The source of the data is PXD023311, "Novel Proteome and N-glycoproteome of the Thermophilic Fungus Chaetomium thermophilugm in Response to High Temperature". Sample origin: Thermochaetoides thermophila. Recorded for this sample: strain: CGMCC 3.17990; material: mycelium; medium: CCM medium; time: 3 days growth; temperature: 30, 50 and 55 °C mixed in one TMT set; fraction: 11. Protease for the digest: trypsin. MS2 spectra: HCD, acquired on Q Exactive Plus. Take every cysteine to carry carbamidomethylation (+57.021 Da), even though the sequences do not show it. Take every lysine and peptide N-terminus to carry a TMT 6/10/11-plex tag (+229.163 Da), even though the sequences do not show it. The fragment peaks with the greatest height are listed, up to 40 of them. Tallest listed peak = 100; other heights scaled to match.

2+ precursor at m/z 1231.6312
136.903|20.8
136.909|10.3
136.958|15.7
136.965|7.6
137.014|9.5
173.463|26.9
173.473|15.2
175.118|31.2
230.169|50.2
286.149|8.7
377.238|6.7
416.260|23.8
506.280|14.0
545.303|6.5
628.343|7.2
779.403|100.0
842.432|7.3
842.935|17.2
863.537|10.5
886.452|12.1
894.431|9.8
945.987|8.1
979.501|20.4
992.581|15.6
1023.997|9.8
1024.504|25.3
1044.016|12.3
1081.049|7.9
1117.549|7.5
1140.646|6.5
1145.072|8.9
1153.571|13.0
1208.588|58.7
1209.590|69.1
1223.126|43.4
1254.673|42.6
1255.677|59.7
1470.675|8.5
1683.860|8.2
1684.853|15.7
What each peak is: 175.118 [y1], 416.260 [y3], 545.303 [y4], 779.403 [y6], 894.431 [y7], 1208.588 [y10], 1470.675 [y12], 377.238 [b1], 506.280 [b2], 863.537 [b3], 992.581 [b4], 1254.673 [b6], 1683.860 [b10], 842.432 [b10 2+], 1023.997 [b13 2+], 286.149 [y2-NH3], 1223.126 [prec-NH3 2+], 230.169 [cleaved tag], 1209.590 [y10 iso1], 1255.677 [b6 iso1], 1684.853 [b10 iso1]
First choice: FEKEFDSVQDSFELQR, 99%
Modified residues: only the fixed ones
Chemical formula: C105[13C]8H170N24[15N]2O35
Monoisotopic mass: 2461.2531 Da
Mass error: -2.1 ppm
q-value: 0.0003
Organism: Chaetomium thermophilum
Measured neutral mass: 2461.248 Da